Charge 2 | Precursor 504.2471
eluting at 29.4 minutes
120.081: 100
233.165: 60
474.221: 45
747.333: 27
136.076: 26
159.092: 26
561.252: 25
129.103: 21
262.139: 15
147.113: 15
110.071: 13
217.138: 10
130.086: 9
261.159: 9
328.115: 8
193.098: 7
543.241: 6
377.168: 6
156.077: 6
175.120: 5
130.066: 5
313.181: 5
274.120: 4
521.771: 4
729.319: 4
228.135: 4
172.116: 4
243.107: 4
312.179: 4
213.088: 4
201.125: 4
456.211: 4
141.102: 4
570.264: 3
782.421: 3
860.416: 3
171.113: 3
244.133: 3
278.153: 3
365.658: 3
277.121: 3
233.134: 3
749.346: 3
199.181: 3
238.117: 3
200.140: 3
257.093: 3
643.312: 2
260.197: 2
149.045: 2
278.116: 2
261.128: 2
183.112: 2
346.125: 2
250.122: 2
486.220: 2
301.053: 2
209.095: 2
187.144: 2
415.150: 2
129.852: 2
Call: FLWSPDDK, high, 99%
Molecular formula: C48H66N10O14 | Monoisotopic mass: 1006.4760 Da | Cleavages seen: 7 of 7 | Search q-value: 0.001 | Neutral mass: 1006.480 Da | Termini: one end was not made by the enzyme | Residues whose order the peaks leave open: none
Interpreted peaks: 120.081 -> imm F, 129.103 -> y1-H2O, 130.086 -> y1-NH3, 147.113 -> y1, 159.092 -> imm W, 213.088 -> internal PD, 233.165 -> a2, 244.133 -> y2-H2O, 261.159 -> b2, 262.139 -> y2, 274.120 -> internal WS, 328.115 -> internal PDD, 365.658 -> y6-NH3²⁺, 377.168 -> y3, 456.211 -> y4-H2O, 474.221 -> y4, 543.241 -> y5-H2O, 561.252 -> y5, 729.319 -> y6-H2O, 747.333 -> y6, 860.416 -> y7

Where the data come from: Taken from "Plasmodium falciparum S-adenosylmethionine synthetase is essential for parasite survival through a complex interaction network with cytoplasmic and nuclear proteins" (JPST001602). Experimental condition: organism: Plasmodium falciparum; strain: NF54; extract: streptavidin pull-down of biotinylated proteins; method: nanoLC-MS/MS Orbitrap Exploris 480 DDA positive mode. Proteins were subjected to digestion with trypsin. Fragmentation technique: HCD.